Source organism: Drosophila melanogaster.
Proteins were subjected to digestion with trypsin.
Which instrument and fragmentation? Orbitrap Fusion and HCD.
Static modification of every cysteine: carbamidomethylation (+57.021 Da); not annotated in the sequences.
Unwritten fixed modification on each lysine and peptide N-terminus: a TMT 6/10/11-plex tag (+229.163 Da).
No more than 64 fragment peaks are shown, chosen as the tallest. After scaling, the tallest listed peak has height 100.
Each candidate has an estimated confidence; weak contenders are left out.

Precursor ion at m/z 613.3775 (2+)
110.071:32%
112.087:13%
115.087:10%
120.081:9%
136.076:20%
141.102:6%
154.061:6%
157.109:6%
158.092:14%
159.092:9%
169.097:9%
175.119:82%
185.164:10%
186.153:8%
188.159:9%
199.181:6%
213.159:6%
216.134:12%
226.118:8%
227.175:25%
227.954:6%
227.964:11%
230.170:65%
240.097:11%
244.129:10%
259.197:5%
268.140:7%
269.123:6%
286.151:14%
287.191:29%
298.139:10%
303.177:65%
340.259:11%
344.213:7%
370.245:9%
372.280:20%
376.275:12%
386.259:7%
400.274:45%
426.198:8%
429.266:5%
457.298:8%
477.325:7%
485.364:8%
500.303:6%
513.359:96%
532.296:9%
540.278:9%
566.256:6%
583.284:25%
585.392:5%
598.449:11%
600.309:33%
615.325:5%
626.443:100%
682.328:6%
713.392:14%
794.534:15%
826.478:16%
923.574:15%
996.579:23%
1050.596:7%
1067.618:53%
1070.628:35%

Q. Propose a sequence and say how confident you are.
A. GLLLPAEQR 99%

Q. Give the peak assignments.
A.
112.087	R-NH3 immonium
141.102	internal PA-CO
157.109	y1-H2O
158.092	y1-NH3
169.097	internal PA
175.119	y1
199.181	internal LL-CO
227.175	internal LL
230.170	tag ion
259.197	a1
286.151	y2-NH3
287.191	b1
298.139	internal PAE
303.177	y2
340.259	internal LLL
372.280	a2
400.274	b2
426.198	internal PAEQ
485.364	a3
513.359	b3
583.284	y5-NH3
598.449	a4
600.309	y5
626.443	b4
713.392	y6
794.534	b6
826.478	y7
923.574	b7

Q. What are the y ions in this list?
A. y1, y2, y5, y6 and y7.

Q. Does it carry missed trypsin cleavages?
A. Zero missed sites.

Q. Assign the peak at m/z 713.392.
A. What appears at m/z 713.392 is y6, namely the last 6 residues (LPAEQR), charge 1+.

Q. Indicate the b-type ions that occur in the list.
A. b1, b2, b3, b4, b6 and b7.